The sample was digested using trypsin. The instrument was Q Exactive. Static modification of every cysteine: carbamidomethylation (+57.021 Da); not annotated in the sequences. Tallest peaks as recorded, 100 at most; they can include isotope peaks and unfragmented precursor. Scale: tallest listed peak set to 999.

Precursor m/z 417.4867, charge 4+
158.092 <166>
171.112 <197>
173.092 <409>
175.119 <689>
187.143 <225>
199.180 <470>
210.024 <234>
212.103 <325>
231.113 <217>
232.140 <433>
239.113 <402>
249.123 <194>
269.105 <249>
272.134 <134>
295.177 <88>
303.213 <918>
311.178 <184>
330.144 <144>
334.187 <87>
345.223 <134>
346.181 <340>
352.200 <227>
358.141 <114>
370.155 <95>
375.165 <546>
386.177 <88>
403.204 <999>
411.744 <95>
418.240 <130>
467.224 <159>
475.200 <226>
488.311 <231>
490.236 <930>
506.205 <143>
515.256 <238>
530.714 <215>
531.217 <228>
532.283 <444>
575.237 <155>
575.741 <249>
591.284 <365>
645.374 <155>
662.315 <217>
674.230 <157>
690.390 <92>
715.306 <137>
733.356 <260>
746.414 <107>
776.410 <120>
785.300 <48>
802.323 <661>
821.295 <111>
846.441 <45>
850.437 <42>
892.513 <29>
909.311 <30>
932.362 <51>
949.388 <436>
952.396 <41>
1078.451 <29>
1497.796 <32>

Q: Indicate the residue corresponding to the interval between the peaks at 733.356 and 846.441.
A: A gap of 113.085 fits leucine or isoleucine (L/I), residue mass 113.084.

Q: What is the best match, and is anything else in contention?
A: LITHLDKIAATSGGNR (99%)

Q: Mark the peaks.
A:
158.092  y1-NH3
175.119  y1
199.180  a2
272.134  y2-NH3
334.187  internal ITH-H2O
346.181  y3
352.200  internal ITH
386.177  y4-NH3
403.204  y4
467.224  internal THLD
490.236  y5
591.284  y6
662.315  y7
733.356  y8
846.441  y9